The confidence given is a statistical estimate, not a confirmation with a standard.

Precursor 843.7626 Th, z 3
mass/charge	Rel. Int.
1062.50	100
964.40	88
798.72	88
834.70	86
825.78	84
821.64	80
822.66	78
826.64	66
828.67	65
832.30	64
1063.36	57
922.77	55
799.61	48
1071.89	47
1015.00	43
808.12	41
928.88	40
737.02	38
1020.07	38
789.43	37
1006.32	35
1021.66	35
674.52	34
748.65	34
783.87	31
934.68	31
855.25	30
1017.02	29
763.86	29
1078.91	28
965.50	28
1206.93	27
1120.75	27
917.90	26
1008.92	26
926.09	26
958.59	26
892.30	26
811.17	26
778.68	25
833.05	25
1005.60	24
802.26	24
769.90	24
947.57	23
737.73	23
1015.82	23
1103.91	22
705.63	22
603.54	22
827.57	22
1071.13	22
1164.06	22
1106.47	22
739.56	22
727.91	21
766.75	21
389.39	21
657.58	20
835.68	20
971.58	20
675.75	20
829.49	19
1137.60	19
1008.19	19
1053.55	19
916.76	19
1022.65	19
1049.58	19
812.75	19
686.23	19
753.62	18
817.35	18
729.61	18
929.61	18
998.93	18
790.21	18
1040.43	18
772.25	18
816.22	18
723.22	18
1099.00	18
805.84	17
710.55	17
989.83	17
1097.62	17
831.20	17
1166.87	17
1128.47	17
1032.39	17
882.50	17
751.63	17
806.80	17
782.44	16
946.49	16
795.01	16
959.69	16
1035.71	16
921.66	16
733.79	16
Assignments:
- y3+, 389.39
- y5+, 603.54
- y6+, 674.52
- b12++, 705.63
- b14++, 798.72
- y14++, 812.75
- y7+, 821.64
- b15++, 855.25
- b16++, 928.88
- y8+, 934.68
- b17++, 964.40
- b9+, 1053.55
- b19++, 1071.13
- y10+, 1120.75
- b20++, 1128.47
Best candidate: DAELHVLQM[+15.9949]IQDGEIFATINQK (confidence 98%)
Elemental formula: C110H177N29O37S | Theoretical neutral mass: 2528.2581 Da | Mass error: +3.1 ppm | Bond coverage: 9 of 21 | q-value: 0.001 | Neutral mass: 2528.266 Da

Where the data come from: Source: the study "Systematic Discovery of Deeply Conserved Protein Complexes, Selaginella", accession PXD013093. The specimen is from Selaginella moellendorffii. Recorded for this sample: run type: fraction series; material: green tissue; extract: native protein extract, size exclusion chromatography; fraction: SEC fraction 12. Proteolytic enzyme: trypsin. Recorded on Orbitrap Fusion Lumos. Fragment tolerance: 0.5 m/z.